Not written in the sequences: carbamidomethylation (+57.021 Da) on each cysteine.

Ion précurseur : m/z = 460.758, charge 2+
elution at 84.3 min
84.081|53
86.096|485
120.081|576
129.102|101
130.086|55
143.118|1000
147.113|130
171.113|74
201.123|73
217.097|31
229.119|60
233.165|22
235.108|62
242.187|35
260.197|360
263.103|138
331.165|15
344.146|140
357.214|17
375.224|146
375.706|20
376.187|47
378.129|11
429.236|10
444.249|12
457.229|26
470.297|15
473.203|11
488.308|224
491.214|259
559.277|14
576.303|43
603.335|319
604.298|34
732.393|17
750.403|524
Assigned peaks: y1 (147.113) | y2 (260.197) | y3 (375.224) | y4 (488.308) | y5 (603.335) | y6 (750.403) | y6++ (375.706) | b2 (171.113) | y1-H2O (129.102) | y1-NH3 (130.086) | y2-H2O (242.187) | y3-H2O (357.214) | y4-H2O (470.297) | y6-H2O (732.393) | a2 (143.118) | internal DI-CO (201.123) | internal DI (229.119) | internal FD-CO (235.108) | internal FD (263.103) | internal DID (344.146) | internal LFD (376.187) | internal DIDL (457.229) | internal FDID (491.214) | immonium K-NH3 (84.081) | immonium L/I (86.096) | immonium F (120.081)
Peptide candidates:
1. GLFDIDLK 99%
Chemical formula: C43H69N9O13
Calculated mass: 919.5015 Da
Bonds covered: 6 of 7
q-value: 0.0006
Species: Pisum sativum

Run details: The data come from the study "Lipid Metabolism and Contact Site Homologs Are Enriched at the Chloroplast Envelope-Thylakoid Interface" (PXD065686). This one is from Lathyrus oleraceus. Pea chloroplasts were lysed, and membranes were separated on discontinuous then continuous sucrose gradients. Fractions were TCA-precipitated, gel-loaded and digested in-gel with trypsin. Peptides were run by nano-LC-MS/MS on a CSH C18 column with an Orbitrap Eclipse and searched with Mascot. Sample details: material: chloroplast membrane fraction; extract: sucrose gradient membrane fraction, in-gel tryptic digest. Digested with trypsin. The peptides were measured on Orbitrap Eclipse.